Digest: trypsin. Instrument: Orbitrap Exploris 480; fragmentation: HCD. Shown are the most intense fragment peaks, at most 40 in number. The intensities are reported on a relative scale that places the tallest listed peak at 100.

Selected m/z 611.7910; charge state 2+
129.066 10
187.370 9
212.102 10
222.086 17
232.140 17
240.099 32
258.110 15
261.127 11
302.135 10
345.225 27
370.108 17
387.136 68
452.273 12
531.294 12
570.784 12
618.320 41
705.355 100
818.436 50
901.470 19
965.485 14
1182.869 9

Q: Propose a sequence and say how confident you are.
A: EQM[Oxidation]LSSADIGR [almost certain]

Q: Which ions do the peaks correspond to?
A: y2 +GR 232.14, y3 +I 345.23, y5 +AD 531.29, y6 +S 618.32, y7 +S 705.36, y8 +L 818.44, y9 +M[Oxidation] 965.49, b2 +EQ 258.11, y9-CH4SO 901.47, b2-H2O 240.10, b3-H2O 387.14, M[Oxidation]L internal 261.13

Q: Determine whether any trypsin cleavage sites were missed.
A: None.

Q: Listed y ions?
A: y2, y3, y5, y6, y7, y8 and y9.